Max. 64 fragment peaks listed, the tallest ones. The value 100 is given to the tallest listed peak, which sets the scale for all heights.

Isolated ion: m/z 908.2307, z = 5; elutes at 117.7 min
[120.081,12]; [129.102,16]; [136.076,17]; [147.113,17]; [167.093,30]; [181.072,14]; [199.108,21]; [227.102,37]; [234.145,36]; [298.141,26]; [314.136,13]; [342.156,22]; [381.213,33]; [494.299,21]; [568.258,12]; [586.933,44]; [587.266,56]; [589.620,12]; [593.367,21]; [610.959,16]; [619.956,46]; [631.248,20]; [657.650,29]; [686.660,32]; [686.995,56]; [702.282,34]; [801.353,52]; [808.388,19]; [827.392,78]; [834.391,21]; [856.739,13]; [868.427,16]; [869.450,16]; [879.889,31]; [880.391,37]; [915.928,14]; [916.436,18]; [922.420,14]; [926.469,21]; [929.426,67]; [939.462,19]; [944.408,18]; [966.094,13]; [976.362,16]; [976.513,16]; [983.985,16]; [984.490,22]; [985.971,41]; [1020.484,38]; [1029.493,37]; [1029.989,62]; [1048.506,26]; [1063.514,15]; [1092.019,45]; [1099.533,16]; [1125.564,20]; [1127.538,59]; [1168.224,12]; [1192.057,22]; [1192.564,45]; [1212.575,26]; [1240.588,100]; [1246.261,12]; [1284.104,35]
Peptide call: H(+57.02)FSSDAVPHPRFYC(+57.02)VLSPEASEDDLNRLDSVAC(+57.02)DVLFSK
Confidence in the match: 0.50
Other contenders: (+57.02)-HFSSDAVPHPRFYC(+57.02)VLSPEASEDDLNRLDSVAC(+57.02)DVLFSK (prob. 0.20); other (prob. 0.30)
Localization is not certain.
Measured neutral mass: 4536.117 Da
Peak assignments for the leading candidate:
[120.081,12] "imm. F"; [129.102,16] "y1-H2O"; [136.076,17] "imm. Y"; [147.113,17] "y1"; [167.093,30] "a1"; [181.072,14] "?"; [199.108,21] "internal-PE-CO"; [227.102,37] "internal-PE"; [234.145,36] "y2"; [298.141,26] "internal-PEA"; [314.136,13] "internal-SPE"; [342.156,22] "b2"; [381.213,33] "y3"; [494.299,21] "y4"; [568.258,12] "?"; [586.933,44] "b14(3+)"; [587.266,56] "b14(3+) iso1"; [589.620,12] "?"; [593.367,21] "y5"; [610.959,16] "?"; [619.956,46] "b15(3+)"; [631.248,20] "b5"; [657.650,29] "b16(3+)"; [686.660,32] "b17(3+)"; [686.995,56] "b17(3+) iso1"; [702.282,34] "b6"; [801.353,52] "b7"; [808.388,19] "?"; [827.392,78] "y22(3+)"; [834.391,21] "?"; [856.739,13] "?"; [868.427,16] "y7"; [869.450,16] "?"; [879.889,31] "b14(2+)"; [880.391,37] "b8-H2O"; [915.928,14] "?"; [916.436,18] "?"; [922.420,14] "?"; [926.469,21] "y16(2+)"; [929.426,67] "b15(2+)"; [939.462,19] "y8"; [944.408,18] "?"; [966.094,13] "?"; [976.362,16] "?"; [976.513,16] "?"; [983.985,16] "y17(2+)"; [984.490,22] "y17(2+) iso1"; [985.971,41] "b16(2+)"; [1020.484,38] "b17-H2O(2+)"; [1029.493,37] "b17(2+)"; [1029.989,62] "b17(2+) iso1"; [1048.506,26] "y18(2+)"; [1063.514,15] "?"; [1092.019,45] "y19(2+)"; [1099.533,16] "?"; [1125.564,20] "y10"; [1127.538,59] "y20(2+)"; [1168.224,12] "y30(3+)"; [1192.057,22] "y21(2+)"; [1192.564,45] "y21(2+) iso1"; [1212.575,26] "b21-H2O(2+)"; [1240.588,100] "y11"; [1246.261,12] "y32(3+)"; [1284.104,35] "y23(2+)"

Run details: Peptides were generated by digestion with trypsin. The fragmentation method was HCD, and the measurements were made on Orbitrap Exploris 480.